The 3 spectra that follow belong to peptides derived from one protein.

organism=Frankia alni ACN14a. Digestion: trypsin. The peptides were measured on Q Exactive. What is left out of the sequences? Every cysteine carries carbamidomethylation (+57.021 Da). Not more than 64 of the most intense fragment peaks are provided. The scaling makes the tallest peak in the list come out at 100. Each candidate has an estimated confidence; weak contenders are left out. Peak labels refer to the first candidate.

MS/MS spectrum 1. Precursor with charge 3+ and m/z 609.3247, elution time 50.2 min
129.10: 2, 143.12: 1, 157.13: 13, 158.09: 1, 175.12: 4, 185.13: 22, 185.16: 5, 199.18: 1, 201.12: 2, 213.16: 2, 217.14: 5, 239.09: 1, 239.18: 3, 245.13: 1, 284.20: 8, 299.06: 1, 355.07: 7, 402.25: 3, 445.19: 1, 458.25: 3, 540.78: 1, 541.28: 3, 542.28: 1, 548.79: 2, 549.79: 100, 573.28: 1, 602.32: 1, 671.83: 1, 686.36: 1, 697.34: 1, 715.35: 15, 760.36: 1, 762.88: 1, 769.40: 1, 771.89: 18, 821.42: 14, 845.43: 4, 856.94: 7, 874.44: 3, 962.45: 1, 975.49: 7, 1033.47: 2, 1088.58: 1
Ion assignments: 175.12 is y1 +R, 402.25 is y4 +VAG, 845.43 is y8, 549.79 is y10++ +PR, 671.83 is y12++ +ED, 715.35 is y13++ +S, 771.89 is y14++ +L, 821.42 is y15++ +V, 856.94 is y16++ +A, 185.13 is b2 +LA, 284.20 is b3 +V, 158.09 is y1-NH3, 540.78 is y10-H2O++, 541.28 is y10-NH3++, 762.88 is y14-H2O++, 157.13 is a2, 185.16 is internal VL-CO, 201.12 is internal LS, 213.16 is internal VL, 445.19 is internal LSED, 697.34 is internal PRGWAE
ID: LAVLSEDPRGWAEVAGR [confident, 99%]

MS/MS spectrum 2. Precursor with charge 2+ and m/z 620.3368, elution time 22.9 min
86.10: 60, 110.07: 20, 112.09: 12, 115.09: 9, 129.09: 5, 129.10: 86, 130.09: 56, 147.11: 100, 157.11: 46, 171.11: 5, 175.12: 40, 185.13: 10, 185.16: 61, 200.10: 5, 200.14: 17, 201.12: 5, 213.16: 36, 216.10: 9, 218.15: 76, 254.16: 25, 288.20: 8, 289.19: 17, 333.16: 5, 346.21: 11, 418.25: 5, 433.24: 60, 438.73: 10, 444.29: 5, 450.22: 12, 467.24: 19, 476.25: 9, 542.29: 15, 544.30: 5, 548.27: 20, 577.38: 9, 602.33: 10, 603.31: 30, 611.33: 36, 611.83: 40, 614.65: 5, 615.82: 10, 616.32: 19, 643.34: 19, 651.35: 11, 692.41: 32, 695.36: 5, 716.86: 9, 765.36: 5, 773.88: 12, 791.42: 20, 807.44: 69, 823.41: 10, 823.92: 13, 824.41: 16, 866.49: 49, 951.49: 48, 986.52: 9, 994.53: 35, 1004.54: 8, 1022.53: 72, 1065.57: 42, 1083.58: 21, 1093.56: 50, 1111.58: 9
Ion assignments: 147.11 is y1 +K, 218.15 is y2 +A, 289.19 is y3 +A, 346.21 is y4 +G, 433.24 is y5 +S, 548.27 is y6 +D, 986.52 is y10, 1083.58 is y11 +P, 542.29 is y11++, 254.16 is b2 +RP, 577.38 is b5 +PLL, 692.41 is b6 +D, 807.44 is b7 +D, 951.49 is b9 +SG, 476.25 is b9++, 1022.53 is b10 +A, 1093.56 is b11 +A, 129.10 is y1-H2O, 130.09 is y1-NH3, 200.14 is y2-H2O, 201.12 is y2-NH3, 1065.57 is y11-H2O, 438.73 is b8-H2O++, 467.24 is b9-H2O++, 994.53 is a10, 611.33 is precursor-H2O++, 611.83 is precursor-NH3++, 200.10 is internal GAA, 216.10 is internal SGA, 86.10 is imm L/I, 112.09 is imm R-NH3
ID: RPPLLDDSGAAK [confident, 99%]

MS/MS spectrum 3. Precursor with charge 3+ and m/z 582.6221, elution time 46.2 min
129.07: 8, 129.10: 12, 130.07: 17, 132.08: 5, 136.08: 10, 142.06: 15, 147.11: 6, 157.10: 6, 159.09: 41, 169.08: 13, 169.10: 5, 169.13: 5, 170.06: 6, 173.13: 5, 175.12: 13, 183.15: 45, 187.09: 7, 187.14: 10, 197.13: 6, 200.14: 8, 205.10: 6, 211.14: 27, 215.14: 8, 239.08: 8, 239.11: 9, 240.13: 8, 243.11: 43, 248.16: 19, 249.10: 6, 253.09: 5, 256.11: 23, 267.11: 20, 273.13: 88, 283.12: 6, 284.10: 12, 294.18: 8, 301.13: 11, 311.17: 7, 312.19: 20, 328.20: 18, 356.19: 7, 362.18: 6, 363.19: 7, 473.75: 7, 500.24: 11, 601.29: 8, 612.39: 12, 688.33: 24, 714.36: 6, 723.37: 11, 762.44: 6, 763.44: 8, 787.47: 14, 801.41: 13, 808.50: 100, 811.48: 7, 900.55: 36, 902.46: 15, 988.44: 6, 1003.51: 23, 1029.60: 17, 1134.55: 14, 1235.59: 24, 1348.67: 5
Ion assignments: 147.11 is y1 +K, 248.16 is y2 +T, 363.19 is y3 +D, 500.24 is y4 +H, 601.29 is y5 +T, 688.33 is y6 +S, 801.41 is y7 +L, 902.46 is y8 +T, 1003.51 is y9 +T, 1134.55 is y10 +M, 1235.59 is y11 +T, 1348.67 is y12 +L, 723.37 is y13++ +P, 301.13 is b2 +NW, 129.10 is y1-H2O, 714.36 is y13-H2O++, 283.12 is b2-H2O, 284.10 is b2-NH3, 273.13 is a2, 294.18 is internal PLT-H2O, 312.19 is internal PLT, 159.09 is imm W
ID: NWPLTMTTLSTHDTK [confident, 99%]

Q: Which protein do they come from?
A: Maltooligosyl trehalose synthase ((1, 4)-alpha-D-glucan 1-alpha-D-glucosylmutase) (treY, Q0RNX0).

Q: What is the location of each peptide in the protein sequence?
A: NWPLTMTTLSTHDTK (499-513), LAVLSEDPRGWAEVAGR (522-538), RPPLLDDSGAAK (698-709).

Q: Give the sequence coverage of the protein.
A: The peptides include 44 of the 815 residues of the protein (5%).